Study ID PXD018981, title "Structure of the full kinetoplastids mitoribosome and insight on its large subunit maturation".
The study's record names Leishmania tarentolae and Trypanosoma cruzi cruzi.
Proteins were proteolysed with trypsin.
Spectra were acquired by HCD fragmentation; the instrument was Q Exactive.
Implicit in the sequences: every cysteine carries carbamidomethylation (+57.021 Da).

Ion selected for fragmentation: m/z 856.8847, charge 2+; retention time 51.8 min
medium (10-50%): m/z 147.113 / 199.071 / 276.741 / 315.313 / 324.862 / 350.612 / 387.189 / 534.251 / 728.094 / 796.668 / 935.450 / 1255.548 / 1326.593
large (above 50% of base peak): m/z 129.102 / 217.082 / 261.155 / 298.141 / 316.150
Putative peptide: DTVAAADKYEDASDNK (very high)
Modifications: none | Explained intensity: 80% | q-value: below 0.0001 | From protein: Fungal lipase-type domain-containing protein (LtaPh_3521900, A0A640KYU5) | Taxon: Leishmania tarentolae | Order not shown by the fragments: D1-T2, A6-Y9, E10-D11, A12-D14
Explained peaks: y(1) (147.113), y(2) (261.155), y(5) (534.251), y(11) (1255.548), y(12) (1326.593), b(2) (217.082), b(3) (316.150), b(4) (387.189), b(9) (935.450), y(1)-H2O (129.102), b(2)-H2O (199.071), b(3)-H2O (298.141)